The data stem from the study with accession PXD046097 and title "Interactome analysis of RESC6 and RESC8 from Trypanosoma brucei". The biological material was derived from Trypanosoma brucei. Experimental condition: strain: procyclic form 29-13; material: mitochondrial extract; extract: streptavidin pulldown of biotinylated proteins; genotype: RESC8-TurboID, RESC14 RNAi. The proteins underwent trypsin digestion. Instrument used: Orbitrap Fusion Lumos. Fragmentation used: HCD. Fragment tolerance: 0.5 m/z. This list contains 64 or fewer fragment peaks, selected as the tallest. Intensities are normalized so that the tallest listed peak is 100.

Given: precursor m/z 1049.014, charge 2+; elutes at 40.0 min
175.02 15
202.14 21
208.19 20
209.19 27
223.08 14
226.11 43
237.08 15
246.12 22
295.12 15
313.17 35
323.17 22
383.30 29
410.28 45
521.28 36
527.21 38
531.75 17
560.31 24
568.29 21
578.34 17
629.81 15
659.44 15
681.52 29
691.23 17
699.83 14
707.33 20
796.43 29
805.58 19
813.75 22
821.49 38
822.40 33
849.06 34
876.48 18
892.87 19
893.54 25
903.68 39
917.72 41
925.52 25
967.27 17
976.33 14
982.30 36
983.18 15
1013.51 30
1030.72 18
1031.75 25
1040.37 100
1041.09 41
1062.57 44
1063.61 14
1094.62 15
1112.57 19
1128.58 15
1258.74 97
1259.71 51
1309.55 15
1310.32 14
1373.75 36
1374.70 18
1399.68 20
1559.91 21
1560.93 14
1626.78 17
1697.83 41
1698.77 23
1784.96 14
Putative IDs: {"QPSPQWDPVHEDINAHVK": "99%"}
Mods: none
Molecular formula: C93H137N27O29
Theoretical neutral mass: 2096.0076 Da
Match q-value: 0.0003
Protein match: Uncharacterized protein (Tb08.26A17.130, Q57XF5)
Neutral mass: 2096.013 Da
Residues whose order the peaks leave open: Q1-P2, P8-V9, N14-A15, V17-K18
Marked peaks:
175.02 15 unassigned
202.14 21 unassigned
208.19 20 b2-H2O+
209.19 27 b2-NH3+
223.08 14 unassigned
226.11 43 b2+
237.08 15 unassigned
246.12 22 y2+
295.12 15 b3-H2O+
313.17 35 b3+
323.17 22 unassigned
383.30 29 y3+
410.28 45 b4+
521.28 36 b5-NH3+
527.21 38 unassigned
531.75 17 y9++
560.31 24 unassigned
568.29 21 y5+
578.34 17 unassigned
629.81 15 y11++
659.44 15 unassigned
681.52 29 y6+
691.23 17 unassigned
699.83 14 unassigned
707.33 20 b6-NH3+
796.43 29 y7+
805.58 19 unassigned
813.75 22 unassigned
821.49 38 b7-H2O+
822.40 33 unassigned
849.06 34 unassigned
876.48 18 unassigned
892.87 19 unassigned
893.54 25 unassigned
903.68 39 unassigned
917.72 41 unassigned
925.52 25 y8+
967.27 17 unassigned
976.33 14 unassigned
982.30 36 unassigned
983.18 15 unassigned
1013.51 30 unassigned
1030.72 18 unassigned
1031.75 25 unassigned
1040.37 100 p-H2O++
1041.09 41 unassigned
1062.57 44 y9+
1063.61 14 y9+ isotope
1094.62 15 unassigned
1112.57 19 unassigned
1128.58 15 unassigned
1258.74 97 y11+
1259.71 51 y11+ isotope
1309.55 15 unassigned
1310.32 14 unassigned
1373.75 36 y12+
1374.70 18 y12+ isotope
1399.68 20 b12-NH3+
1559.91 21 y13+
1560.93 14 y13+ isotope
1626.78 17 b14-NH3+
1697.83 41 b15-NH3+
1698.77 23 b15-NH3+ isotope
1784.96 14 y15+